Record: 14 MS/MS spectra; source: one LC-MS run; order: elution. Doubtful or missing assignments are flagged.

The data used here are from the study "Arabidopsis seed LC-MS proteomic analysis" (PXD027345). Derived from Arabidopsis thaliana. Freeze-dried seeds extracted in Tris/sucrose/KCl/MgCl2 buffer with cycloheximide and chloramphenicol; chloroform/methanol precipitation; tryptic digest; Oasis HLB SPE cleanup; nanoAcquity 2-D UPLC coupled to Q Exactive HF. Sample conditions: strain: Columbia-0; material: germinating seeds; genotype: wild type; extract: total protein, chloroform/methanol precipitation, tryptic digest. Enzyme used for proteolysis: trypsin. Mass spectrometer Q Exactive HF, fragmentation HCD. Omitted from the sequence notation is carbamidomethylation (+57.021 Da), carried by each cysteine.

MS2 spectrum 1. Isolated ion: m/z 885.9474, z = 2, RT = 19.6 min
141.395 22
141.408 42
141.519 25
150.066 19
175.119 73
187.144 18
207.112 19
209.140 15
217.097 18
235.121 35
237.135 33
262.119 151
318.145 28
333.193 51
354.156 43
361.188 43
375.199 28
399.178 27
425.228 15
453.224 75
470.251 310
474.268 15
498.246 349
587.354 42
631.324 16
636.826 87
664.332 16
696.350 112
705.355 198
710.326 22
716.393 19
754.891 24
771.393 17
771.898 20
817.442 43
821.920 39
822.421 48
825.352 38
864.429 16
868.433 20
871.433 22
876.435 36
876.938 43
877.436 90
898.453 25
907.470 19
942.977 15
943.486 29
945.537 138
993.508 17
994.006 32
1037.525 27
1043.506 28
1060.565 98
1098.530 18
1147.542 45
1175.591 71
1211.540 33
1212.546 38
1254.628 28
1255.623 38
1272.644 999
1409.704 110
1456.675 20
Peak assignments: 175.12: y1+ +R | 375.20: y3+ +AE | 474.27: y4+ +V | 587.35: y5+ +L | 716.39: y6+ +E | 817.44: y7+ +T | 945.54: y8+ +K | 1060.57: y9+ +D | 1175.59: y10+ +D | 1272.64: y11+ +P | 636.83: y11++ | 1409.70: y12+ +H | 705.36: y12++ | 754.89: y13++ +V | 262.12: b3+ +GGF | 361.19: b4+ +V | 498.25: b5+ +H | 710.33: b7+ +PD | 825.35: b8+ +D | 1254.63: y11-H2O+ | 1255.62: y11-NH3+ | 696.35: y12-H2O++ | 333.19: a4+ | 470.25: a5+ | 876.44: precursor-H2O++ | 876.94: precursor-NH3++ | 209.14: int VH-CO | 235.12: int HP | 237.14: int VH | 877.44: precursor-NH3++ isotope
Candidate sequences:
1) GGFVHPDDKTELVAER as its M+1 isotope (almost certain)
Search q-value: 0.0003

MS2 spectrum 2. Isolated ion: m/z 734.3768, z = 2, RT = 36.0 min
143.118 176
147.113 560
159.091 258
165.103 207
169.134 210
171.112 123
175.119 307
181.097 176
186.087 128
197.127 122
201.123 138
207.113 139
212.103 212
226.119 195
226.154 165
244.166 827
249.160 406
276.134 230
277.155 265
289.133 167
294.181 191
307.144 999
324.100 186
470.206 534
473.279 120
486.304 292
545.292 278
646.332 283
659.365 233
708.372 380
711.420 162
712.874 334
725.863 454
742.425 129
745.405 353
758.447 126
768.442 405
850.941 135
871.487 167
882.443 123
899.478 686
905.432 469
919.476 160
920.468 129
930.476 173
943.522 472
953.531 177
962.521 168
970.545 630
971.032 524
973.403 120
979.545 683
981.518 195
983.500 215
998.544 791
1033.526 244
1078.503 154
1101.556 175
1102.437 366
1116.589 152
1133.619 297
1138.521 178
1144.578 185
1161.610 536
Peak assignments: 147.11: y1+ +K | 307.14: y2+ +C | 470.21: y3+ +Y | 711.42: b6+ | 768.44: b7+ +G | 899.48: b8+ +M | 998.54: b9+ +V | 1161.61: b10+ +Y | 289.13: y2-H2O+ | 1138.52: y10-NH3+ | 882.44: b8-NH3+ | 981.52: b9-NH3+ | 1144.58: b10-NH3+ | 871.49: a8+ | 970.55: a9+ | 1133.62: a10+ | 725.86: precursor-NH3++
Candidate sequences:
1) (carb)-RLVAVEGMVYCK (less likely)

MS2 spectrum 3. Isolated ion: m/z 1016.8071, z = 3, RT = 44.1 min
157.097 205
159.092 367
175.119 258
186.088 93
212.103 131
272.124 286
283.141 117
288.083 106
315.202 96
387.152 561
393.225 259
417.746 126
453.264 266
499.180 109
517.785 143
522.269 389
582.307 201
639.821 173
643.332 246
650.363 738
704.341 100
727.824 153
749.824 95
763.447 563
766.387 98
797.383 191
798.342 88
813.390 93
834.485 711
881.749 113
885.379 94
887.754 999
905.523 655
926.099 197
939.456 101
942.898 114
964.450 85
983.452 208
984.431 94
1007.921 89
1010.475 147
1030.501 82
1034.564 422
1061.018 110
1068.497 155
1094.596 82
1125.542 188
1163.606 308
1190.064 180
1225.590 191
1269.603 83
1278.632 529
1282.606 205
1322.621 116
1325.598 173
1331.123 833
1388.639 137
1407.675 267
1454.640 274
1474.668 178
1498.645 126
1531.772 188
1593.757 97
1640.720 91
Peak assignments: 175.12: y1+ +R | 393.23: y3+ +FA | 522.27: y4+ +E | 650.36: y5+ +K | 763.45: y6+ +I | 834.49: y7+ +A | 417.75: y7++ | 905.52: y8+ +A | 453.26: y8++ | 1034.56: y9+ +E | 517.79: y9++ | 1163.61: y10+ +E | 582.31: y10++ | 1278.63: y11+ +D | 639.82: y11++ | 1407.68: y12+ +E | 704.34: y12++ | 1593.76: y13+ +W | 797.38: y13++ | 1061.02: y17++ | 1125.54: y18++ +E | 1190.06: y19++ +E | 1282.61: y21++ +NA | 1331.12: y22++ +P | 1388.64: y23++ +D | 926.10: y23+++ | 1474.67: y25++ +GD | 983.45: y25+++ | 157.10: b2+ +VG | 272.12: b3+ +D | 387.15: b4+ +D | 1325.60: b12+ | 1454.64: b13+ +E | 727.82: b13++ | 1640.72: b14+ +W | 885.38: b15++ +E | 942.90: b16++ +D | 1322.62: y22-NH3++ | 186.09: int NA | 212.10: int PN | 283.14: int PNA | 288.08: int GDD | 159.09: imm. W
Candidate sequences:
1) VGDDPNAEERLEEWEDEEAAIKEFAR as its M+1 isotope (almost certain)
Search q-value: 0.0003

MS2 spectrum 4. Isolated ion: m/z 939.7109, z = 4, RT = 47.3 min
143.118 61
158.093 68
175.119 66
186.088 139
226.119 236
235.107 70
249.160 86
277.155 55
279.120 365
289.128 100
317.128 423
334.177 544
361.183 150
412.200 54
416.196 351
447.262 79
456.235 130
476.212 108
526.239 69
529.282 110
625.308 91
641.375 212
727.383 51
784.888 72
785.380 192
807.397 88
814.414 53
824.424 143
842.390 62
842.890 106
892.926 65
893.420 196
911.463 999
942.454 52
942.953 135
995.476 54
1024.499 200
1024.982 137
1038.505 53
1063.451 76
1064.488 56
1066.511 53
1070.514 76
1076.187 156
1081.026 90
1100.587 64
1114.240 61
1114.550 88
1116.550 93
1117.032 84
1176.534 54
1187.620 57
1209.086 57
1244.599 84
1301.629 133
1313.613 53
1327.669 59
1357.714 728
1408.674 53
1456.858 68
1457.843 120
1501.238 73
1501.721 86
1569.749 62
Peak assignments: 175.12: y1+ +R | 361.18: y3+ +GE | 476.21: y4+ +N(deam) | 1063.45: y9+ | 1176.53: y10+ +I | 1569.75: y14+ | 785.38: y14++ | 892.93: y16++ +TN | 942.45: y17++ +V | 186.09: b2+ +NA | 317.13: b3+ +M | 416.20: b4+ +V | 529.28: b5+ +L | 158.09: a2+ | 412.20: int PQW | 447.26: int ALYV | 526.24: int PQWN | 625.31: int PQWNV | 893.42: y16++ isotope | 942.95: y17++ isotope
Candidate sequences:
1) NAMVLPQWNVNANAALYVTNGKAHIQMVNDN(deam)GER as its M+2 isotope (more likely than not)

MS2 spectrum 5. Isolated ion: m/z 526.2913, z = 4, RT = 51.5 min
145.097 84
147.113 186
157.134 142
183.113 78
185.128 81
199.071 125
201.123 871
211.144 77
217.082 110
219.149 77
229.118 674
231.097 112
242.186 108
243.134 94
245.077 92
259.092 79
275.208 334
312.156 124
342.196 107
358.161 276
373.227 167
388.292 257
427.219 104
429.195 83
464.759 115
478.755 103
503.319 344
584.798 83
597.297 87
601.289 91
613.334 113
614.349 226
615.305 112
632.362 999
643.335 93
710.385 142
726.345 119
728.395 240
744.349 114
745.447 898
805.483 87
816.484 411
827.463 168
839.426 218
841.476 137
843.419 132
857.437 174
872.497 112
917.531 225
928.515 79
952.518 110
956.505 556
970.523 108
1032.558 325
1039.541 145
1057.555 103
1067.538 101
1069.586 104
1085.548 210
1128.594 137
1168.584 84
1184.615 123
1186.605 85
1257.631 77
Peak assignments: 147.11: y1+ +K | 275.21: y2+ +K | 388.29: y3+ +I | 503.32: y4+ +D | 632.36: y5+ +E | 745.45: y6+ +I | 373.23: y6++ | 816.48: y7+ +A | 917.53: y8+ +T | 1032.56: y9+ +D | 872.50: y15++ | 229.12: b2+ +VE | 358.16: b3+ +E | 728.40: b6+ +TIR | 843.42: b7+ +D | 956.51: b8+ +I | 478.76: b8++ | 1069.59: b9+ +L | 1184.62: b10+ +D | 643.34: b11++ +T | 857.44: b15++ | 614.35: y5-H2O+ | 710.39: b6-H2O+ | 201.12: a2+ | 928.52: a8+ | 157.13: int AI-CO | 185.13: int AI | 199.07: int DT-H2O | 217.08: int DT | 231.10: int ET | 242.19: int IK | 243.13: int IE | 245.08: int ED | 259.09: int EE | 429.20: int AIED
Candidate sequences:
1) VEETIRDILDTAIEDIKK as its M+1 isotope (almost certain)
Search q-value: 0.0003

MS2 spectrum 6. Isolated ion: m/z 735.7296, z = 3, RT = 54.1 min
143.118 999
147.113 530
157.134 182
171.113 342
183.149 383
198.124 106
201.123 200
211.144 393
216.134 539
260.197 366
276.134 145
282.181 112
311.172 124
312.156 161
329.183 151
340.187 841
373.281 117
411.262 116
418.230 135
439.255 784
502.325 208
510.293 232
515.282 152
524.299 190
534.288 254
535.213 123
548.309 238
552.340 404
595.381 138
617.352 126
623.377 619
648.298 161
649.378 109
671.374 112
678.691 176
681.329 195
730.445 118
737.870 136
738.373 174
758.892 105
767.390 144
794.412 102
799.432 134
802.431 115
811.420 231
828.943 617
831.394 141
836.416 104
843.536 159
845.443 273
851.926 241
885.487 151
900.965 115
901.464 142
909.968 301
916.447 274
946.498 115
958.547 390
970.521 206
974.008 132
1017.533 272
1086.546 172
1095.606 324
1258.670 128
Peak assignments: 147.11: y1+ +K | 260.20: y2+ +L | 373.28: y3+ +L | 502.33: y4+ +E | 617.35: y5+ +D | 958.55: y8+ +DLI | 1095.61: y9+ +H | 548.31: y9++ | 1258.67: y10+ +Y | 845.44: y14++ | 909.97: y15++ +E | 974.01: y16++ +K | 1017.53: y17++ +S | 678.69: y17+++ | 171.11: b2+ +GI | 515.28: b5+ +SKE | 671.37: b7+ +GV | 799.43: b8+ +Q | 946.50: b9+ +F | 681.33: b12++ +YHD | 737.87: b13++ +L | 794.41: b14++ +I | 851.93: b15++ +D | 916.45: b16++ +E | 758.89: y12-NH3++ | 900.97: y15-H2O++ | 143.12: a2+ | 198.12: int SK-H2O | 201.12: int IS | 216.13: int SK | 276.13: int QF | 738.37: b13++ isotope | 901.46: y15-H2O++ isotope
Candidate sequences:
1) GISKEGVQFYHDLIDELLK as its M+1 isotope (almost certain)
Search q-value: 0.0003

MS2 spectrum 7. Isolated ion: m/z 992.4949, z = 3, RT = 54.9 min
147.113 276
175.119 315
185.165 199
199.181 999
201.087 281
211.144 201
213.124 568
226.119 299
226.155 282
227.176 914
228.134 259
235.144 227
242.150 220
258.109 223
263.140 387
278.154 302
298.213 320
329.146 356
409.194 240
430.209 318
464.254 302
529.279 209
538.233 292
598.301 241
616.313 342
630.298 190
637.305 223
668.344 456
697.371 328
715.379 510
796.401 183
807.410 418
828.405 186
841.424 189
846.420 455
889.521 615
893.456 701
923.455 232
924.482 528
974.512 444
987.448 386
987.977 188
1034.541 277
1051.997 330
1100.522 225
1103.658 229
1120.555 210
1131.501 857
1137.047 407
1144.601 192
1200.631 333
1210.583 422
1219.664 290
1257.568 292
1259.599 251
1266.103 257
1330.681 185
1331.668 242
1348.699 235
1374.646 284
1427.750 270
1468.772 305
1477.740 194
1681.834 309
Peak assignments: 147.11: y1+ +K | 278.15: y2+ +M | 409.19: y3+ +M | 538.23: y4+ +E | 637.31: y5+ +V | 807.41: y7+ +GL | 1034.54: y9+ +NL | 1219.66: y11+ +GK | 1348.70: y12+ +E | 1477.74: y13+ +E | 1681.83: y15+ +GF | 841.42: y15++ | 1052.00: y18++ +EEY | 1137.05: y20++ +GI | 1210.58: y21++ +F | 1374.65: y24++ +AEQ | 227.18: b2+ +IL | 298.21: b3+ +A | 1330.68: y12-H2O+ | 1331.67: y12-NH3+ | 1266.10: y22-NH3++ | 199.18: a2+ | 329.15: int AEQ
Candidate sequences:
1) ILAEQFGIEEYGFEEGKNLGLVEMMK as its M+1 isotope (almost certain)
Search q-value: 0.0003

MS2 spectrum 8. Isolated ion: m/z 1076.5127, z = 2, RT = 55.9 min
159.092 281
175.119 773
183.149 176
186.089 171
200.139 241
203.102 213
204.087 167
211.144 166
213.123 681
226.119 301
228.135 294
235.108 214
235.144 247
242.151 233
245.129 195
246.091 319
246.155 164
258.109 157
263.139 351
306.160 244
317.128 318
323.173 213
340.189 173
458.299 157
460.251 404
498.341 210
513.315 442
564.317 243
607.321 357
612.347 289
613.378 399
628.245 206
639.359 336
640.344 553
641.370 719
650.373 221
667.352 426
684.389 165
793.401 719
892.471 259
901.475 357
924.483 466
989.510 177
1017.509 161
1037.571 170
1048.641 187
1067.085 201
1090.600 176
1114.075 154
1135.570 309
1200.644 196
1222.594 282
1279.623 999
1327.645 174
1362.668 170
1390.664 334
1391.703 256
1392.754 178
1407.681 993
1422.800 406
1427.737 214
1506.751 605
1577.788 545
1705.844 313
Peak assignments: 175.12: y1+ +R | 460.25: y4+ +GLD | 607.32: y5+ +F | 793.40: y6+ +W | 892.47: y7+ +V | 1135.57: y9+ +GW | 1222.59: y10+ +S | 1279.62: y11+ +G | 1407.68: y12+ +Q | 1506.75: y13+ +V | 1577.79: y14+ +A | 1705.84: y16+ +GA | 246.09: b2+ +MN | 317.13: b3+ +A | 1390.66: y12-NH3+ | 628.25: b7-NH3+ | 242.15: int AAV | 258.11: int AEG | 159.09: imm. W
Candidate sequences:
1) MNAEGAAVQGSGWVWFGLDR as its M+1 isotope (almost certain)
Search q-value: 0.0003

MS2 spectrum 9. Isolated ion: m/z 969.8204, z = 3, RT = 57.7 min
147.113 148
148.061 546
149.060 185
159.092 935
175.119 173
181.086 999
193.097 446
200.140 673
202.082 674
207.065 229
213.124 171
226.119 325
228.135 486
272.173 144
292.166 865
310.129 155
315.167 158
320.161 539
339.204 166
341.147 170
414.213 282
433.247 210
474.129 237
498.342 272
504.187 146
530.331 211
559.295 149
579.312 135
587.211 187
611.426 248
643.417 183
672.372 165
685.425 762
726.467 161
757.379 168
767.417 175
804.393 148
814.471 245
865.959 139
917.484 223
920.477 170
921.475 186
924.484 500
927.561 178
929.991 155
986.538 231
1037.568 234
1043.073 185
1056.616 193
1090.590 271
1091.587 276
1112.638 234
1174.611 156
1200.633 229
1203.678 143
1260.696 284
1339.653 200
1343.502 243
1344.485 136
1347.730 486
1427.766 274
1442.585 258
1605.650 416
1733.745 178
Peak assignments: 175.12: y1+ +R | 272.17: y2+ +P | 920.48: y7+ | 865.96: y14++ | 929.99: y15++ +Q | 986.54: y16++ +L | 1043.07: y17++ +L | 921.48: y15-NH3++
Candidate sequences:
1) FGGSDNDELLQSFTSLFKDEYKIPR as its M+1 isotope (highly likely)
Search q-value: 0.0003

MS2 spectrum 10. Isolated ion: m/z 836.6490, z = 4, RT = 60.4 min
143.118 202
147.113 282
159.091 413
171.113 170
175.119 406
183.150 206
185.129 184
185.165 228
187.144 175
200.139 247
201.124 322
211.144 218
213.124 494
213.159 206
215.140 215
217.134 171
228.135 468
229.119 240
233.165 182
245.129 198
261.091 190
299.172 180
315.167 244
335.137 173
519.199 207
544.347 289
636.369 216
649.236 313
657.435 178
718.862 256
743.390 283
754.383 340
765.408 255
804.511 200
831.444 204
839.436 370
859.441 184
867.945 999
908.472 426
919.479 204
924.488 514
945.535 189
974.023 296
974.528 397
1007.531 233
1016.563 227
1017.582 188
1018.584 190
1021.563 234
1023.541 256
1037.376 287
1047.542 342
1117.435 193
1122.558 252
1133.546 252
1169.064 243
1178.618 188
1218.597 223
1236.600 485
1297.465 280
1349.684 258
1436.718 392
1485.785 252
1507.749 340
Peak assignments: 175.12: y1+ +R | 636.37: y4+ +WFK | 765.41: y5+ +E | 1007.53: y7+ +EI | 1122.56: y8+ +D | 1236.60: y9+ +N | 1349.68: y10+ +L | 1436.72: y11+ +S | 718.86: y11++ | 1507.75: y12+ +A | 754.38: y12++ | 839.44: y14++ +GI | 867.95: y15++ +G | 924.49: y16++ +L | 974.02: y17++ +V | 1023.54: y18++ +V | 1037.38: b10+ | 519.20: b10++ | 1297.47: b12+ +ME | 649.24: b12++ | 217.13: y3-NH3++ | 1218.60: y9-H2O+ | 859.44: y15-NH3++ | 143.12: int LG-CO | 171.11: int LG | 185.13: int IA | 185.17: int VL-CO | 200.14: int LN-CO | 201.12: int SL | 213.16: int VL | 228.14: int LN | 229.12: int EV | 261.09: int ME | 299.17: int GGIA | 315.17: int SLN | 159.09: imm. W | 974.53: y17++ isotope
Candidate sequences:
1) ACKDSGESSDMEVVLGGIASLNDEIEWFKR as its M+1 isotope (almost certain)
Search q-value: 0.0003

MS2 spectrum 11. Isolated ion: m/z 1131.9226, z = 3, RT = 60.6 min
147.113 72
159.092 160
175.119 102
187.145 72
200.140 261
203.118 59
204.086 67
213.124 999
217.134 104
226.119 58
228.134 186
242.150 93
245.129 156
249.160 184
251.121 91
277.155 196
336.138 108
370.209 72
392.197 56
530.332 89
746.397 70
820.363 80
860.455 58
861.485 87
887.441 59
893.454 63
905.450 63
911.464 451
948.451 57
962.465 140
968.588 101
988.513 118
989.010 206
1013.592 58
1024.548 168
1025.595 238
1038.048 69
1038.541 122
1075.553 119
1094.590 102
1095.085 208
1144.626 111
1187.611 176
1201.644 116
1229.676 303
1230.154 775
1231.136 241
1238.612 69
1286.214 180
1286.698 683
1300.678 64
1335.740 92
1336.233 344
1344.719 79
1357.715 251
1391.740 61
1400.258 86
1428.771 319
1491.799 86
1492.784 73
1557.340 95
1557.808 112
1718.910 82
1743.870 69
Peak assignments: 175.12: y1+ +R | 530.33: y4+ +EIL | 1013.59: y8+ | 989.01: y17++ | 1038.54: y18++ +V | 1095.09: y19++ +L | 1144.63: y20++ +V | 1201.64: y21++ +N | 1230.15: y22++ +G | 1286.70: y23++ +I | 1336.23: y24++ +V | 1400.26: y25++ +Q | 1428.77: y26++ +G | 1557.34: y29++ +GAE | 336.14: b3+ +FMG | 820.36: b8+ | 370.21: y6-NH3++ | 1344.72: y11-H2O+ | 1391.74: y25-NH3++ | 251.12: a2+
Candidate sequences:
1) FMGAEGQVIGNVLVGN(deam)ELSLSFDRTPEEILR as its M+2 isotope (more likely than not)
2) FMGAEGQVIGN(deam)VLVGNELSLSFDRTPEEILR as its M+2 isotope (less likely)

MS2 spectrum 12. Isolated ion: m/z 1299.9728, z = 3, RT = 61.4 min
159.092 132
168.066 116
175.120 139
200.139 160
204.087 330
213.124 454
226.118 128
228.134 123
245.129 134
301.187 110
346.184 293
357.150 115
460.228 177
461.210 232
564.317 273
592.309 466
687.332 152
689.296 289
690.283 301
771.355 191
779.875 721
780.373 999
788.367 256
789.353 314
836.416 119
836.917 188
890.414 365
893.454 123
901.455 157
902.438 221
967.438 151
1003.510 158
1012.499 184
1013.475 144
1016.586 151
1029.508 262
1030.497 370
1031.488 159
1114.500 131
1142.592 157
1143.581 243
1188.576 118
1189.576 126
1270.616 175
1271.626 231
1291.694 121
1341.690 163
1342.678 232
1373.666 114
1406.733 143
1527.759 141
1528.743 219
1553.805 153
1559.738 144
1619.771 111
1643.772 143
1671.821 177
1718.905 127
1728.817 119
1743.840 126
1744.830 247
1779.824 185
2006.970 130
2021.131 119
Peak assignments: 1114.50: y10+ | 1779.82: y16+ | 890.41: y16++ | 159.09: imm. W
Candidate sequences:
1) GTGLILGTEFVDNKSPNEPFPPEWGVGAFFGAECQK as its M+2 isotope (about even)
2) MGEHGAYGTLAIATTHPRTFNNSNHNVPNIYRSTR (less likely)

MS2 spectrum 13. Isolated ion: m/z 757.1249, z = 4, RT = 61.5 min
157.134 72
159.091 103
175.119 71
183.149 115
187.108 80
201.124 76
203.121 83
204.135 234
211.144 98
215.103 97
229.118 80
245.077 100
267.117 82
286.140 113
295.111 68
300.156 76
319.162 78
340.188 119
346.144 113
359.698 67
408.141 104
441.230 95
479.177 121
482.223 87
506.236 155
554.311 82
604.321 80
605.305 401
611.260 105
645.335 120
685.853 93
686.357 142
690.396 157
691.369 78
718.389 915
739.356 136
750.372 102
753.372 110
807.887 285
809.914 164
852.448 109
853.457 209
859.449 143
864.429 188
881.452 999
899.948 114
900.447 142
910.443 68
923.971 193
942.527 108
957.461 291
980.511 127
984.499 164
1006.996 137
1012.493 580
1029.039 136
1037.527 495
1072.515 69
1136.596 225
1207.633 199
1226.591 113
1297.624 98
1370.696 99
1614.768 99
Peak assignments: 204.14: y2+ +GK | 319.16: y3+ +D | 482.22: y4+ +Y | 852.45: y7+ +LKE | 980.51: y8+ +Q | 1037.53: y9+ +G | 1136.60: y10+ +V | 1207.63: y11+ +A | 604.32: y11++ | 1370.70: y12+ +Y | 685.85: y12++ | 750.37: y13++ +E | 1614.77: y14+ +D | 807.89: y14++ | 864.43: y15++ +I | 899.95: y16++ +A | 957.46: y17++ +D | 1007.00: y18++ +V | 1072.52: y19++ +M | 506.24: b4+ | 605.31: b5+ +V | 718.39: b6+ +L | 359.70: b6++ | 881.45: b7+ +Y | 441.23: b7++ | 1012.49: b8+ +M | 1226.59: b10+ +VD | 1297.62: b11+ +A | 187.11: y2-NH3+ | 690.40: a6+ | 853.46: a7+ | 984.50: a8+ | 201.12: int EV-CO | 215.10: int VD | 229.12: int EV | 245.08: int DE | 267.12: int YM-CO | 286.14: int VDA | 295.11: int YM | 300.16: int DAI | 346.14: int MVD | 408.14: int DEY | 479.18: int DEYA | 686.36: y12++ isotope | 900.45: y16++ isotope
Candidate sequences:
1) RGYEVLYMVDAIDEYAVGQLKEYDGK as its M+1 isotope (almost certain)
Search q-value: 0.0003

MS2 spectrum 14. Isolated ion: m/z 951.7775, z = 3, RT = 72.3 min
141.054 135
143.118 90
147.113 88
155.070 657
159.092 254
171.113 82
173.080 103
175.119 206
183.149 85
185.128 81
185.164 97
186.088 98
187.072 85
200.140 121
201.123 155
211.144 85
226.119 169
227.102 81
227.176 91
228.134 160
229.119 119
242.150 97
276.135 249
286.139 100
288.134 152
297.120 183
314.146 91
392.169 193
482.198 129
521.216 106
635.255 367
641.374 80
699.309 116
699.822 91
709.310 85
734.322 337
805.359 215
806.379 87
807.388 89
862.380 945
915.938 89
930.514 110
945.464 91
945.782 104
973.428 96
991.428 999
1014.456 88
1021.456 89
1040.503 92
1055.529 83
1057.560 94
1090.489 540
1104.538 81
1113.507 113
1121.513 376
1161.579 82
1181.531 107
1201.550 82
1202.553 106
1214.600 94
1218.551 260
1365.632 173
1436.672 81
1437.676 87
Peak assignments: 175.12: y1+ +R | 392.17: y3+ +GC | 521.22: y4+ +E | 635.26: y5+ +N | 734.32: y6+ +V | 805.36: y7+ +A | 862.38: y8+ +G | 991.43: y9+ +E | 1090.49: y10+ +V | 1218.55: y11+ +Q | 1365.63: y12+ +F | 1436.67: y13+ +A | 1014.46: b9+ | 973.43: y9-H2O+ | 288.13: b3-H2O+ | 143.12: int AV-CO | 171.11: int AV | 187.07: int EG | 200.14: int QV-CO | 201.12: int VE-CO | 227.10: int PE | 228.13: int QV | 229.12: int VE | 276.14: int FQ | 286.14: int VEG | 1437.68: y13+ isotope
Candidate sequences:
1) ASFPEGFMFGTATAAFQVEGAVNEGCR as its M+2 isotope (almost certain)
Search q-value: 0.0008